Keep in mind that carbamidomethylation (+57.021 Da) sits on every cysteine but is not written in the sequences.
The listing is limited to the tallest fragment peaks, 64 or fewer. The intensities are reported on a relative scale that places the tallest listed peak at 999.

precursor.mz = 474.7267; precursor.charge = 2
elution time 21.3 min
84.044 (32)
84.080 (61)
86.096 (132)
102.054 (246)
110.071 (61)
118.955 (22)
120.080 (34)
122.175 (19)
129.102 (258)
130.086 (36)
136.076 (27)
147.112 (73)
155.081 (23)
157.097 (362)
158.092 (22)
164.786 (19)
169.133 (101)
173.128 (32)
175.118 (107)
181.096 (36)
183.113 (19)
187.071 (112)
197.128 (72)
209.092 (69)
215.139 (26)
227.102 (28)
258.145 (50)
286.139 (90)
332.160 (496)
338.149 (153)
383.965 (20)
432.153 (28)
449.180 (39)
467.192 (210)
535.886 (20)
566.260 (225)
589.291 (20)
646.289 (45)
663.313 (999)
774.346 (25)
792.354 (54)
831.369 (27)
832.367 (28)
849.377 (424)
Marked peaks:
y1 +R 175.118
y2 +M(diox) 338.149
y3 +E 467.192
y4 +V 566.260
y5 +P 663.313
y5²⁺ 332.160
y6 +E 792.354
y7 +G 849.377
b2 +VG 157.097
b3 +E 286.139
y1-NH3 158.092
y3-H2O 449.180
y5-NH3 646.289
y7-H2O 831.369
a2 129.102
a3 258.145
int PV-CO 169.133
int GE 187.071
int PV 197.128
int EP-H2O 209.092
int EP 227.102
imm(E-H2O) 84.044
imm(E) 102.054
y7-H2O+i 832.367
Top hit: VGEPVEM(diox)R (fairly high, 90%)
Modified residues: dioxidation on M7
Monoisotopic mass: 947.4382 Da
Intensity explained: 85%
Bond coverage: 7 of 7
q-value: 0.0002
Observed mass: 947.439 Da
Residues the ladder does not order: none

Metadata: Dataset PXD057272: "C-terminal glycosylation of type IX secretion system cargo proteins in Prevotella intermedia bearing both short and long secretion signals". Source species: Prevotella intermedia ATCC 25611 = DSM 20706. Sample conditions: strain: ATCC 25611; medium: brain-heart infusion and tryptic soy broth with hemin, vitamin K and cysteine; time: 24 h growth. The protein sample was treated with trypsin for digestion. Recorded on Orbitrap Fusion Lumos.